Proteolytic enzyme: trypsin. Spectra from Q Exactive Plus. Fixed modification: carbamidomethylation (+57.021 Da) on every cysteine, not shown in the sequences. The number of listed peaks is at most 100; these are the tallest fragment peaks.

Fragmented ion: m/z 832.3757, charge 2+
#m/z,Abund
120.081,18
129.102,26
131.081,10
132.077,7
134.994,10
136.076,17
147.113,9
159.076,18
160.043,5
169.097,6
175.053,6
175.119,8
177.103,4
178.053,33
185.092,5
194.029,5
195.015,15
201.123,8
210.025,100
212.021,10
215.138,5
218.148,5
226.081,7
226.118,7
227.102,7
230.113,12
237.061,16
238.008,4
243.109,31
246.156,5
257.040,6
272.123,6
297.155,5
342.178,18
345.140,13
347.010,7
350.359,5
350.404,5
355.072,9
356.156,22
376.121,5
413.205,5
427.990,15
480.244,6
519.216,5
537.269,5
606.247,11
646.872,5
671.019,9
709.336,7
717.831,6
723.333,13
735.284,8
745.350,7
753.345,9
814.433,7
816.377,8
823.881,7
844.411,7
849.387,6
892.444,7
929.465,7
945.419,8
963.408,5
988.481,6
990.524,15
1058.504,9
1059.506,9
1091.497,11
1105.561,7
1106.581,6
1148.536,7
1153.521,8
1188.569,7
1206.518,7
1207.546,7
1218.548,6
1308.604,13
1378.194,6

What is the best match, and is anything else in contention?
SAADLDKDLESYHAE
Assignment confidence: very strong

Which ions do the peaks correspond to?
131.081 (a2), 136.076 (immonium Y), 159.076 (b2), 230.113 (b3), 342.178 (b7-H2O 2+), 345.140 (b4), 356.156 (y3), 519.216 (y4), 606.247 (y5), 717.831 (y12 2+), 723.333 (b13 2+), 735.284 (y6), 753.345 (y13 2+), 816.377 (b8), 929.465 (b9), 963.408 (y8), 1058.504 (b10), 1059.506 (b10 isotope), 1091.497 (y9), 1206.518 (y10), 1308.604 (b12)

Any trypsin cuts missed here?
Count: 1. Location: after K7.

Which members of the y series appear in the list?
y3, y4, y5, y6, y8, y9, y10, y12 and y13.

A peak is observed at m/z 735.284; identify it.
At m/z 735.284: y6, corresponding to the last 6 residues (ESYHAE), charge 1+.

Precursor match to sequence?
Using the theoretical m/z of 832.3759, one obtains an error of -0.3 ppm.